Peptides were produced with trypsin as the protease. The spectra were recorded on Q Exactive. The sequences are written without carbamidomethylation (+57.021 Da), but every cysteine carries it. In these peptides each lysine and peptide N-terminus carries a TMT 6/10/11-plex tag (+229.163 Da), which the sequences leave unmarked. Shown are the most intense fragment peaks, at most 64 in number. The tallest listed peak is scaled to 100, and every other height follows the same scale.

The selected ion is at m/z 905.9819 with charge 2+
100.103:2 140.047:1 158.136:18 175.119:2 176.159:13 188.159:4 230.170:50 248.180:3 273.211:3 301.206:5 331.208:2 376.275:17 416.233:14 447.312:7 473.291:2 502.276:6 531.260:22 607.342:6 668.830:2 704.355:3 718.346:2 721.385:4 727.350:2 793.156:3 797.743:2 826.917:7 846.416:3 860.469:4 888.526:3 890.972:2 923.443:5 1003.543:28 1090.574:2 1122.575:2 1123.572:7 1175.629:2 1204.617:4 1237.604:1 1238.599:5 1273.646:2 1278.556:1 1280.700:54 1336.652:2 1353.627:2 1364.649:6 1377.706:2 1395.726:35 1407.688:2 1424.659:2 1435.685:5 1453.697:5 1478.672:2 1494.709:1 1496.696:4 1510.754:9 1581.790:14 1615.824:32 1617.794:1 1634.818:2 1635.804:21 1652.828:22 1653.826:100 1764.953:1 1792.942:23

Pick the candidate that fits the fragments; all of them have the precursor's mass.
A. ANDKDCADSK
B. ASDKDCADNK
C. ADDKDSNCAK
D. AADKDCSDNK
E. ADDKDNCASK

C
b and y ions matched to peaks: 5 for A, 5 for B, 18 for C, 5 for D and 13 for E.

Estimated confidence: very high, 99%
Fragment assignments:
m/z 1280.700: y7
m/z 230.170: whole tag
m/z 1395.726: y8
m/z 1003.543: b5
m/z 531.260: b3
m/z 376.275: y1
m/z 416.233: b2
m/z 1510.754: y9
m/z 447.312: y2
m/z 502.276: b5 2+
m/z 607.342: y3
m/z 1364.649: b8
m/z 923.443: y6
m/z 301.206: b1
m/z 1435.685: b9
m/z 1204.617: b7
m/z 721.385: y4
m/z 273.211: a1
m/z 704.355: y4-NH3
m/z 1407.688: a9
m/z 718.346: b9 2+
m/z 1377.706: y8-H2O
m/z 1336.652: a8
m/z 1090.574: b6